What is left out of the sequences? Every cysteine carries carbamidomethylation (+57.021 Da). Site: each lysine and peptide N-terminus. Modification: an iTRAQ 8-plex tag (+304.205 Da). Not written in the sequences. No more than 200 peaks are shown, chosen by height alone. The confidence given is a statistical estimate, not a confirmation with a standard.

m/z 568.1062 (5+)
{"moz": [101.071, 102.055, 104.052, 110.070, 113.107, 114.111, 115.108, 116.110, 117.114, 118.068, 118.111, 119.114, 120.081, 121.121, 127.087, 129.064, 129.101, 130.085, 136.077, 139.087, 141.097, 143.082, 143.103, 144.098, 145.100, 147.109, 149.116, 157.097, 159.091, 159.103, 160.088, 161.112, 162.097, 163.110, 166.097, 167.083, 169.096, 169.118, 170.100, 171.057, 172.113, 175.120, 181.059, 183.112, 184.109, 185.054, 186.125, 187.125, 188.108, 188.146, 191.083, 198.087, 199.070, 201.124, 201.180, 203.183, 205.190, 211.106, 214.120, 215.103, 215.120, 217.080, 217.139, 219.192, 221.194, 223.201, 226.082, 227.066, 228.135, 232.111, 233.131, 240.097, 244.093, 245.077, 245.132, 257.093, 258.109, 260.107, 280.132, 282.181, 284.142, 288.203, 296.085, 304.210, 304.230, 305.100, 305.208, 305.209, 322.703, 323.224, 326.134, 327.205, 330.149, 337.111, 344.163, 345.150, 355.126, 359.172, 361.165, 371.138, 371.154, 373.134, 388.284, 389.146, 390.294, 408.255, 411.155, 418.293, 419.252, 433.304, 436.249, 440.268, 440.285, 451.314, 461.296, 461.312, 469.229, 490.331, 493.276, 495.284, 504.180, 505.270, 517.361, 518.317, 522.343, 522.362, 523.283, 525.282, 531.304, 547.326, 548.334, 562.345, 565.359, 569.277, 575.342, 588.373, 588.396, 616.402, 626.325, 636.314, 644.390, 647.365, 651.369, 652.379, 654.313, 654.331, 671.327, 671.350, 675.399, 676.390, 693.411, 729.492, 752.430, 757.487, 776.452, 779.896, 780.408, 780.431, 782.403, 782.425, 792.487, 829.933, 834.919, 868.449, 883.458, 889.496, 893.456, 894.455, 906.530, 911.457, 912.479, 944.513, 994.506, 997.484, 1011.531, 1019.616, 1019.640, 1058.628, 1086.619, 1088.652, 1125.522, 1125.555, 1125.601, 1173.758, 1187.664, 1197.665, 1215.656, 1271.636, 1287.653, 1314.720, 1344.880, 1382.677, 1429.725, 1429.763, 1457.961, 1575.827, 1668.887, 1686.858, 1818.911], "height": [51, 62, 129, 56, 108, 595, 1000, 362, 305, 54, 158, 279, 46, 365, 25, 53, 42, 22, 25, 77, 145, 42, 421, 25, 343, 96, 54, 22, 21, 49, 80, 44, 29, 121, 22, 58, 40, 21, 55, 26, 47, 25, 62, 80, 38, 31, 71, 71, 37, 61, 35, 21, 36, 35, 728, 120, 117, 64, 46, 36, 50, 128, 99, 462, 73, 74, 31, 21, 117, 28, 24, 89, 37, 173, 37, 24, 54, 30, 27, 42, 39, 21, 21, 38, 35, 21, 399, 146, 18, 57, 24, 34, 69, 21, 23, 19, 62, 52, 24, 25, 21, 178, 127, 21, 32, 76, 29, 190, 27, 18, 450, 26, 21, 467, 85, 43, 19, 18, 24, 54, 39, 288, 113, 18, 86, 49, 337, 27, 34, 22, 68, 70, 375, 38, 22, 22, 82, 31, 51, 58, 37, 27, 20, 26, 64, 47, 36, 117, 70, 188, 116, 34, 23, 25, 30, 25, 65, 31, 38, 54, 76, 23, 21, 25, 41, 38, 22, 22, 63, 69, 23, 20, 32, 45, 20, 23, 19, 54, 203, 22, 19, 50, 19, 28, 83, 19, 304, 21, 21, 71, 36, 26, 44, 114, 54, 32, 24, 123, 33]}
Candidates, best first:
1) MSMKEVDEQMLNVQNK | 0.99
PTMs: only the fixed ones; Elemental formula: C99[13C]21H206N31[15N]3O37S3; Mass error: -4.0 ppm
Peak identities:
reporter ion 115.108
reporter ion 114.111
y1 451.314
b1 436.249
y2 565.359
reporter ion 121.121
reporter ion 116.110
b2 523.283
reporter ion 117.114
b5 1215.656
b2-H2O 505.270
reporter ion 119.114
b4 1086.619
y3-NH3 676.390
int(DEQ) 373.134
reporter ion 118.111
whole tag 305.209
imm M 104.052
b9 1686.858
y3 693.411
b7 1429.763
reporter ion 113.107
a5 1187.664
y4 792.487
a1 408.255
b6 1314.720
y2-NH3 548.334
y5 906.530
int(DEQ-H2O) 355.126
imm E 102.055
b3-H2O 636.314
a2 495.284
a4 1058.628
int(MLN) 359.172
imm Q 101.071
a3 626.325
b3 654.331
y5-NH3 889.496
b8(2+) 779.896
int(EQM-H2O) 371.138
y6 1019.616
int(EQM) 389.146
b9-H2O(2+) 834.919
b5-H2O 1197.665
y1-H2O 433.304

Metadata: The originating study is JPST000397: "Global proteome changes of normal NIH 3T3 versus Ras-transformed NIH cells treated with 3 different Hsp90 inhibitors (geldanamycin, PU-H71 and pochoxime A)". The biological material was derived from Mus musculus. Sample conditions: material: cultured fibroblast cells; time: 24 h treatment; medium: DMEM with 10% fetal bovine serum; mixed in run: normal NIH-3T3 and Ras-transformed NIH-3T3 cells treated with vehicle (DMSO), geldanamycin, PU-H71 or pochoxime A. The proteins underwent trypsin digestion. Which instrument? TripleTOF 5600.